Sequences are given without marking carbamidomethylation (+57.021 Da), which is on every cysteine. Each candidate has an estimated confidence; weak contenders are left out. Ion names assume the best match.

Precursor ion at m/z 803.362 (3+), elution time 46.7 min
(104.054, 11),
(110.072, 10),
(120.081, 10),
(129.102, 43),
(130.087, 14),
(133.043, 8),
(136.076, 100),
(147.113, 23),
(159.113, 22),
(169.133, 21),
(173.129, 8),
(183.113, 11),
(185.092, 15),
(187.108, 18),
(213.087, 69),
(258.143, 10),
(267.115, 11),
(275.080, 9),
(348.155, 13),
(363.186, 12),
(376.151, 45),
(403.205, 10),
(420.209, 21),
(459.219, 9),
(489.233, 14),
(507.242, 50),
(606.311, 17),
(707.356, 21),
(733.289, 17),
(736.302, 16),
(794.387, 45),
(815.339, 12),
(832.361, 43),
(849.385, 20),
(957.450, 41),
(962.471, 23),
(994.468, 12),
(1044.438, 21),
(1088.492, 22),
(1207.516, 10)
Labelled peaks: 104.054 immonium M; 120.081 b2-18^2+; 129.102 y1-18; 130.087 y1-17; 133.043 immonium C(cam); 136.076 immonium Y; 147.113 y1; 159.113 internal VS-28; 185.092 internal PD-28; 187.108 internal VS; 213.087 internal PD; 258.143 y2-18; 275.080 internal CN; 363.186 y3; 376.151 internal PDY; 420.209 y4; 459.219 b4; 489.233 y5-18; 507.242 y5; 606.311 y6; 707.356 y7; 733.289 b6; 794.387 y8; 815.339 b7-17; 832.361 b7; 957.450 y9; 1044.438 b9; 1088.492 y10; 1207.516 b10
Suggested sequence: KQSDCNVPDYLMYSTVSGSEK
Conf.: high
Molecular formula: C101H158N26O38S2; Bonds covered: 14 of 20; Organism: Homo sapiens; Residues whose order the peaks leave open: K1-D4, C5-N6, P8-D9, S19-E20

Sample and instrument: The sample originates from Homo sapiens. The digestion used trypsin. Fragmentation: HCD.